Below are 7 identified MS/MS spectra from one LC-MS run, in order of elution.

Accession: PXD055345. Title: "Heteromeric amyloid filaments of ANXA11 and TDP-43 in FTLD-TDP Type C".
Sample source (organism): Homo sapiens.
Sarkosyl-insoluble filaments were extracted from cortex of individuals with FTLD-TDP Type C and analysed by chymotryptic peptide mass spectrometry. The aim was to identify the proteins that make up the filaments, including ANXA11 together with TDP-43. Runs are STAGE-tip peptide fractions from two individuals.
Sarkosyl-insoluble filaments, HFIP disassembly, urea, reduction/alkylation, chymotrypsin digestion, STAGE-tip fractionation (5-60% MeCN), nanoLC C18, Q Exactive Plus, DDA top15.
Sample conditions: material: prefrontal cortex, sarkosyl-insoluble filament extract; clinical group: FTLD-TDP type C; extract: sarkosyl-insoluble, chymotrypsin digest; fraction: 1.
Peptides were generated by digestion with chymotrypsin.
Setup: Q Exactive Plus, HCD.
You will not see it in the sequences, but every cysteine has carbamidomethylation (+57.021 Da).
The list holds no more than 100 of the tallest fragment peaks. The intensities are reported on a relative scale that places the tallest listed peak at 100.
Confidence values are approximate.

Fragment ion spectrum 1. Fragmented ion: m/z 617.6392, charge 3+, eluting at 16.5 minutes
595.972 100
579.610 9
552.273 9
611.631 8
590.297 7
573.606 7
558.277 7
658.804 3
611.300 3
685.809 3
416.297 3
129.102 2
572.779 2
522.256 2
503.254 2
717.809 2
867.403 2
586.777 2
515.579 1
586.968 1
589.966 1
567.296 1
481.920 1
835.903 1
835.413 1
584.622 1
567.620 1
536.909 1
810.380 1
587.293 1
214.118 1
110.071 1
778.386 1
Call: VNEVRRCEEM(ox)DRKL picked at isotope +1 [90%]
Formula: C73H128N26O26S2
Taxon: Homo sapiens
Peak labels: y3 +RKL at 416.297 | y11+++ at 503.254 | b2 +VN at 214.118 | b8++ at 522.256 | b9++ +E at 586.777 | b11++ +M(ox)D at 717.809 | y12-NH3++ at 810.380 | y13-NH3++ at 867.403 | precursor-CH4SO+++ at 595.972 | precursor-H2O+++ at 611.300 | precursor-NH3+++ at 611.631

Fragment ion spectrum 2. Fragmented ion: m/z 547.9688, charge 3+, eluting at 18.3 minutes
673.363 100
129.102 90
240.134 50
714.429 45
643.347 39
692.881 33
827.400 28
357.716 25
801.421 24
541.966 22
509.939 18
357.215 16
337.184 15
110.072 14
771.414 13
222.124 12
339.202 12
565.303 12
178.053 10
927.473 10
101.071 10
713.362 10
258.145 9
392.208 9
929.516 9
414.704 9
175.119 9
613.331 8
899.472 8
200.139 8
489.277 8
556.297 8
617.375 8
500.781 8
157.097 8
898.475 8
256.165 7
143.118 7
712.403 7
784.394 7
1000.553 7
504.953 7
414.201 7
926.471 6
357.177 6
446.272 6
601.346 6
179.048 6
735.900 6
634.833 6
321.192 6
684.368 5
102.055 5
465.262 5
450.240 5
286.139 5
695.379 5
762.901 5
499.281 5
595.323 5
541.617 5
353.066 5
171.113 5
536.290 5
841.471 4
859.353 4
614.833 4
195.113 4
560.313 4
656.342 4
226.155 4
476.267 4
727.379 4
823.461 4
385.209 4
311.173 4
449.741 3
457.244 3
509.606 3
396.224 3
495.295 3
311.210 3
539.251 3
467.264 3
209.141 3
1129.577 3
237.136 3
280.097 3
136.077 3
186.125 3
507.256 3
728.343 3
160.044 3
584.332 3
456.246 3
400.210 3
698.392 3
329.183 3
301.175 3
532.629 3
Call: VAQREENVPKNRSL picked at isotope +2 [90%]
Formula: C68H118N24O23
Taxon: Homo sapiens
Peak labels: y4 at 489.277 | y5 +K at 617.375 | y6 +P at 714.429 | y6++ at 357.716 | b2 +VA at 171.113 | b6 at 713.362 | b6++ at 357.177 | b7 +N at 827.400 | b7++ at 414.201 | b8 +V at 926.471 | a2 at 143.118 | a8 at 898.475 | precursor-NH3+++ at 541.617 | imm. Q at 101.071 | imm. E at 102.055 | b7++ 13C at 414.704 | a8 13C at 899.472 | b8 13C at 927.473

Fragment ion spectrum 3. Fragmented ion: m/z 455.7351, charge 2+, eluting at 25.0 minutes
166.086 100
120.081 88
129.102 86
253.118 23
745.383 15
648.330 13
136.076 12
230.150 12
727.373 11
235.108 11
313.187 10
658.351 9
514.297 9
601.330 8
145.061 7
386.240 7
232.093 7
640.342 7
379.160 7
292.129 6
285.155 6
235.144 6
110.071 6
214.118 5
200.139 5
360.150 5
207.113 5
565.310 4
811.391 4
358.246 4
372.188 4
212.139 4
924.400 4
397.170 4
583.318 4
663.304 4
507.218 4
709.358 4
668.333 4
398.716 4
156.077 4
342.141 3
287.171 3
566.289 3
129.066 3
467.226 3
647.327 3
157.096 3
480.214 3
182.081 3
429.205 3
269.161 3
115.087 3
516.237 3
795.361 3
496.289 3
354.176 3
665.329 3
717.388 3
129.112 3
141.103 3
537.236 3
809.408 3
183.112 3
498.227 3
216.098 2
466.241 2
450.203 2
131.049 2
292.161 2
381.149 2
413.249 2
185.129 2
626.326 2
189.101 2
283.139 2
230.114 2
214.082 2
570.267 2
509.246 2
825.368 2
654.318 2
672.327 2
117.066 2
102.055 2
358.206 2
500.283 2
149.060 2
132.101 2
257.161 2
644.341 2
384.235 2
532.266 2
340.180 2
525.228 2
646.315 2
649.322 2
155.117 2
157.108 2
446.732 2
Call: TKGVGASGSF [99%]
Formula: C39H63N11O14
Precursor mass error: +0.1 ppm
Taxon: Homo sapiens
Termini: one end was not made by the enzyme
Peak labels: y1 +F at 166.086 | y2 +S at 253.118 | y4 +SG at 397.170 | y6 +GA at 525.228 | y9 +KGV at 809.408 | b2 +TK at 230.150 | b3 +G at 287.171 | b4 +V at 386.240 | b6 +GA at 514.297 | b7 +S at 601.330 | b8 +G at 658.351 | b9 +S at 745.383 | y2-H2O at 235.108 | y3-H2O at 292.129 | y4-H2O at 379.160 | y5-H2O at 450.203 | y6-H2O at 507.218 | y8-H2O at 663.304 | b2-H2O at 212.139 | b3-H2O at 269.161 | b6-H2O at 496.289 | b7-H2O at 583.318 | b7-H2O++ at 292.161 | b8-H2O at 640.342 | b9-H2O at 727.373 | a4 at 358.246 | a9 at 717.388 | precursor-H2O++ at 446.732 | int. SG-CO at 117.066 | int. GA at 129.066 | int. GV-CO at 129.102 | int. SG at 145.061 | int. GV at 157.096 | int. SGS-H2O at 214.082 | int. GVG at 214.118 | int. GAS at 216.098 | int. SGS at 232.093 | int. GVGA at 285.155 | imm. F at 120.081

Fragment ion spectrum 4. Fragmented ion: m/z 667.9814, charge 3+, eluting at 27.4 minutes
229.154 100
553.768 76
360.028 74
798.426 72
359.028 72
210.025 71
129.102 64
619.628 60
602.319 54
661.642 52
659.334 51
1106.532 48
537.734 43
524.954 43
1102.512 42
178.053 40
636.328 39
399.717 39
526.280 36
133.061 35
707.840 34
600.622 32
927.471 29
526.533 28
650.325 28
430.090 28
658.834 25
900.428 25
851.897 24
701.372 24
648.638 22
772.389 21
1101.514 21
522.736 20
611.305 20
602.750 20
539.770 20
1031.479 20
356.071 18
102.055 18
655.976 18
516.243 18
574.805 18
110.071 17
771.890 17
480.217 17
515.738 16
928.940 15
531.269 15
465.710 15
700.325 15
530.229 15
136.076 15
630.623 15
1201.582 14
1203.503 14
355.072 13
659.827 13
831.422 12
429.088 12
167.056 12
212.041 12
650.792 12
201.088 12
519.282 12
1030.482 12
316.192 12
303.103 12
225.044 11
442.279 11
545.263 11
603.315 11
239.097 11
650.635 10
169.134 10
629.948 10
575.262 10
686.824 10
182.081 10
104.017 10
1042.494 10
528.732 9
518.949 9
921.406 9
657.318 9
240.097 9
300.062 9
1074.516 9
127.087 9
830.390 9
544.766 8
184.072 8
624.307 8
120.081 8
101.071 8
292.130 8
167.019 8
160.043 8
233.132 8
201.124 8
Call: GSGPCKTRDDEPVCGRPL picked at isotope +1 [99%]
Formula: C80H133N27O29S2
Taxon: Homo sapiens
Peak labels: y2 +PL at 229.154 | y4 +GR at 442.279 | y6 +VC at 701.372 | y7 +P at 798.426 | y7++ at 399.717 | y8 +E at 927.471 | y9 +D at 1042.494 | y11++ +RD at 657.318 | y12++ +T at 707.840 | y13++ +K at 771.890 | y14++ +C at 851.897 | y15++ +P at 900.428 | y15+++ at 600.622 | y16++ +G at 928.940 | y16+++ at 619.628 | y17+++ +S at 648.638 | b9++ at 480.217 | b10++ +D at 537.734 | b11 +E at 1203.503 | b12++ +P at 650.792 | b13++ +V at 700.325 | b3-H2O at 184.072 | b10-H2O++ at 528.732 | precursor-H2O+++ at 661.642 | imm. E at 102.055 | y13++ 13C at 772.389

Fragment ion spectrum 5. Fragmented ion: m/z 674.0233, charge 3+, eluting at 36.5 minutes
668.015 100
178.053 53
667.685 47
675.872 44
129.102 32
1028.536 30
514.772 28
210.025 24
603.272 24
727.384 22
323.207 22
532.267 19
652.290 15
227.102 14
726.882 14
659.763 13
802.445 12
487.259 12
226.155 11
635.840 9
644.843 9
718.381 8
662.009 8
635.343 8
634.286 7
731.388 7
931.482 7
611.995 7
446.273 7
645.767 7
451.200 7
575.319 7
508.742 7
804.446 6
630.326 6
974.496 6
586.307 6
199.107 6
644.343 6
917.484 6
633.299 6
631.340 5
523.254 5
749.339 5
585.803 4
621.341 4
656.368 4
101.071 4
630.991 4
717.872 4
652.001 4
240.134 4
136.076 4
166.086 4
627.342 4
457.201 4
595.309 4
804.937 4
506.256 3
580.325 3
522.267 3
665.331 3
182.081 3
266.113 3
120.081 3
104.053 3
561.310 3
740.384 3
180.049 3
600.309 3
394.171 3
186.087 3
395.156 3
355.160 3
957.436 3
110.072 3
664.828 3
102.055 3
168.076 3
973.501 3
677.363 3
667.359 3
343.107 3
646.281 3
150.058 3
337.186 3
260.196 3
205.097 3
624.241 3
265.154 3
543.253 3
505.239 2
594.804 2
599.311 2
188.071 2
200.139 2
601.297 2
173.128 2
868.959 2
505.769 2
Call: QGPEKEPPKPEQVESRAL picked at isotope +1 [99%]
Formula: C87H143N25O30
Taxon: Homo sapiens
Peak labels: y4 at 446.273 | y5 +E at 575.319 | y7 +QV at 802.445 | y8 +E at 931.482 | y9 +P at 1028.536 | y9++ at 514.772 | y11++ +PK at 627.342 | y12++ +P at 675.872 | y13++ +E at 740.384 | y14++ +K at 804.446 | y15++ +E at 868.959 | y16++ +P at 917.484 | y16+++ at 611.995 | b2 +QG at 186.087 | y6-H2O at 656.368 | y9-H2O++ at 505.769 | y9-NH3++ at 506.256 | y12-NH3++ at 667.359 | y13-H2O++ at 731.388 | b2-H2O at 168.076 | b3-NH3 at 266.113 | b4-H2O at 394.171 | b4-NH3 at 395.156 | b5-H2O at 522.267 | b5-NH3 at 523.254 | b6-NH3 at 652.290 | b7-NH3 at 749.339 | b9-H2O at 973.501 | b9-NH3 at 974.496 | b9-H2O++ at 487.259 | b11-H2O++ at 600.309 | b12-NH3++ at 664.828 | a1 at 101.071 | precursor-H2O+++ at 667.685 | precursor-NH3+++ at 668.015 | int. PE-CO at 199.107 | int. PK at 226.155 | int. PE at 227.102 | int. PPK at 323.207 | int. PEQ at 355.160 | int. PPKPEQ at 677.363 | imm. E at 102.055 | b12-NH3++ 13C at 665.331

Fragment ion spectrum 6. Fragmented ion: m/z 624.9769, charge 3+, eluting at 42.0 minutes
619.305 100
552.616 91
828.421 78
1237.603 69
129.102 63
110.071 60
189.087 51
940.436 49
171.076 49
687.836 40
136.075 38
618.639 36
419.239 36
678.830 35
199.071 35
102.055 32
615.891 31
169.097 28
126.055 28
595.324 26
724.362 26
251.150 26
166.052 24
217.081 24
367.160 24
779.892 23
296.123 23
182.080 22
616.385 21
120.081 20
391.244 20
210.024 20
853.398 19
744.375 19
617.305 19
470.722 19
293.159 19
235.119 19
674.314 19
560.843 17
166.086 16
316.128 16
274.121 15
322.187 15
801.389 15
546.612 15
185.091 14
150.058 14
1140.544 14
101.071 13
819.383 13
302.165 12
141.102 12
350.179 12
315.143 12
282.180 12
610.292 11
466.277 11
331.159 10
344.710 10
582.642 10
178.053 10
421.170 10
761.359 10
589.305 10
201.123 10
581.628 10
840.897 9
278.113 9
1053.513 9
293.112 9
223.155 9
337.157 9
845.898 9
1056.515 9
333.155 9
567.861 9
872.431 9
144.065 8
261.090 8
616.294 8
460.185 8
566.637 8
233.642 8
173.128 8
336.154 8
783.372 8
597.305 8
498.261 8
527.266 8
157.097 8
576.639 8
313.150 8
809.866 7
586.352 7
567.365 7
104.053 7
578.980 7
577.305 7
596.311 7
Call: ESPALHPSISEEERKY picked at isotope +1 [99%]
Formula: C81H126N22O29
Taxon: Homo sapiens
Peak labels: y1 +Y at 182.080 | y3 +RK at 466.277 | y3++ at 233.642 | y4 +E at 595.324 | y5 +E at 724.362 | y6 +E at 853.398 | y7 +S at 940.436 | y7++ at 470.722 | y8 +I at 1053.513 | y8++ at 527.266 | y9 +S at 1140.544 | y10 +P at 1237.603 | y10++ at 619.305 | y11++ +H at 687.836 | y12++ +L at 744.375 | y13++ +A at 779.892 | y14++ +P at 828.421 | y14+++ at 552.616 | y15+++ +S at 581.628 | b2 +ES at 217.081 | b5 +PAL at 498.261 | y4-H2O at 577.305 | y10-H2O++ at 610.292 | y11-H2O++ at 678.830 | b2-H2O at 199.071 | b3-H2O at 296.123 | b4-H2O at 367.160 | b6-H2O at 617.305 | b8-H2O at 801.389 | a1 at 102.055 | a2 at 189.087 | precursor-H2O+++ at 618.639 | int. PA-CO at 141.102 | int. SP-CO at 157.097 | int. PA at 169.097 | int. SI-CO at 173.128 | int. SP at 185.091 | int. SI at 201.123 | int. LH-CO at 223.155 | int. HP at 235.119 | int. LH at 251.150 | int. PAL at 282.180 | int. ALH at 322.187 | int. PALH at 419.239 | imm. H at 110.071 | imm. Y at 136.075

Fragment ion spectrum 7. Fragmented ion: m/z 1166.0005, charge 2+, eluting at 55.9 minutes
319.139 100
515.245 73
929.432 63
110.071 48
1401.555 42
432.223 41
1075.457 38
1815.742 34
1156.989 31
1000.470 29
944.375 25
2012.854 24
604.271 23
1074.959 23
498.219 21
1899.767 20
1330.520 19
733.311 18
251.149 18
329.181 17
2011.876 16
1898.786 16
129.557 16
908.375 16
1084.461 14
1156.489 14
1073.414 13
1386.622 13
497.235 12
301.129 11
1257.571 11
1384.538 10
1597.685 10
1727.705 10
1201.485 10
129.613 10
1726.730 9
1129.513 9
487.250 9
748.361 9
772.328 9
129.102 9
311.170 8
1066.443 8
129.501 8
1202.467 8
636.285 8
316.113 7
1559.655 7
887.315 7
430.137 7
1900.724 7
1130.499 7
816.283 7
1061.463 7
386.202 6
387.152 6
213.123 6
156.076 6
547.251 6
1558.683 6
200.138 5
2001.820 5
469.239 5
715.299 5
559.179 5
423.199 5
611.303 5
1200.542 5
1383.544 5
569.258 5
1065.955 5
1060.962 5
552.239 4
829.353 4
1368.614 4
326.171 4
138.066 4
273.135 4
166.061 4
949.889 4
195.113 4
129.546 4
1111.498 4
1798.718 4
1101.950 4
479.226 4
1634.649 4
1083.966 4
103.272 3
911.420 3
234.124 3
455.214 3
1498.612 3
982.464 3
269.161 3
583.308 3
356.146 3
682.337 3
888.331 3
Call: KAEGEPCGDEGAEAPVEGDIHY picked at isotope +1 [99%]
Formula: C97H144N26O39S
Taxon: Homo sapiens
Peak labels: y2 +HY at 319.139 | y3 +I at 432.223 | y4 +D at 547.251 | y5 +G at 604.271 | y6 +E at 733.311 | y8 +PV at 929.432 | y9 +A at 1000.470 | y10 +E at 1129.513 | y11 +A at 1200.542 | y12 +G at 1257.571 | y13 +E at 1386.622 | y17 at 1815.742 | y17++ at 908.375 | y19 +GE at 2001.820 | b2 +KA at 200.138 | b3 +E at 329.181 | b4 +G at 386.202 | b5 +E at 515.245 | b7 +PC at 772.328 | b8 +G at 829.353 | b9 +D at 944.375 | b10 +E at 1073.414 | b12 +GA at 1201.485 | b13 +E at 1330.520 | b14 +A at 1401.555 | b15 +P at 1498.612 | b16 +V at 1597.685 | b17 +E at 1726.730 | b19++ +GD at 949.889 | b21++ +IH at 1074.959 | y2-H2O at 301.129 | y6-H2O at 715.299 | y8-H2O at 911.420 | y9-H2O at 982.464 | y10-H2O at 1111.498 | y13-H2O at 1368.614 | b3-H2O at 311.170 | b5-H2O at 497.235 | b5-NH3 at 498.219 | b14-H2O at 1383.544 | b14-NH3 at 1384.538 | b21-H2O++ at 1065.955 | b21-NH3++ at 1066.443 | a5 at 487.250 | precursor-H2O++ at 1156.489 | precursor-NH3++ at 1156.989 | int. IH at 251.149 | int. EGE at 316.113 | int. PVE at 326.171 | int. AEGE at 387.152 | int. GDIH at 423.199 | int. PCGD at 430.137 | int. PCGDE at 559.179 | int. PVEGDI at 611.303 | imm. H at 110.071 | b21++ 13C at 1075.457